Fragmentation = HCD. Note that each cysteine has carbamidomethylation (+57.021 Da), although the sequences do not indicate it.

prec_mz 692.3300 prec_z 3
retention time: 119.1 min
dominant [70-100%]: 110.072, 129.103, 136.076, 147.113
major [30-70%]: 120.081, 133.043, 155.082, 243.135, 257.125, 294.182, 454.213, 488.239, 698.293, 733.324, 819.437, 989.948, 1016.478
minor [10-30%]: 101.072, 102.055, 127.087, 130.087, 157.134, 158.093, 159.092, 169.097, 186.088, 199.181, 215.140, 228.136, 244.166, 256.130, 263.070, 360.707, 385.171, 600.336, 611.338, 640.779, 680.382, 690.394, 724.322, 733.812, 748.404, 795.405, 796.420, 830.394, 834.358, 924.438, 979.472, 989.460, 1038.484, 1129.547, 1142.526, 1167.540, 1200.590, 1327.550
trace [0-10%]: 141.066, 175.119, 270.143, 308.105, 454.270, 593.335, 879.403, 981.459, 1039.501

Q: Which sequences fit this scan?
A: PGTELLHCENEDLICFK (fairly high)

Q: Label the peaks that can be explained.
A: {"102.055": "imm. E", "110.072": "imm. H", "120.081": "imm. F", "127.087": "a2", "129.103": "y1-H2O", "130.087": "y1-NH3", "133.043": "imm. C(cam)", "147.113": "y1", "155.082": "b2", "215.140": "internal-EL-CO", "228.136": "a3", "243.135": "internal-EL", "256.130": "b3", "294.182": "y2", "308.105": "internal-CF", "385.171": "b4", "454.213": "y3", "593.335": "b6-H2O", "611.338": "b6", "640.779": "b11(2+)", "680.382": "y5", "698.293": "b12(2+)", "748.404": "b7", "795.405": "y6", "924.438": "y7", "989.460": "y16(2+)", "1038.484": "y8", "1167.540": "y9", "1327.550": "y10"}

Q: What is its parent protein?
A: Adenosine 5'-monophosphoramidase HINT3 (HINT3, Q9NQE9), residues 59 to 75.

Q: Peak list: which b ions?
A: b2, b3, b4, b6, b7, b11 and b12.

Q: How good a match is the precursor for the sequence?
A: The computed m/z is 692.3239; the error is therefore +8.8 ppm.

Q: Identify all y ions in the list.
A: y1, y2, y3, y5, y6, y7, y8, y9, y10 and y16.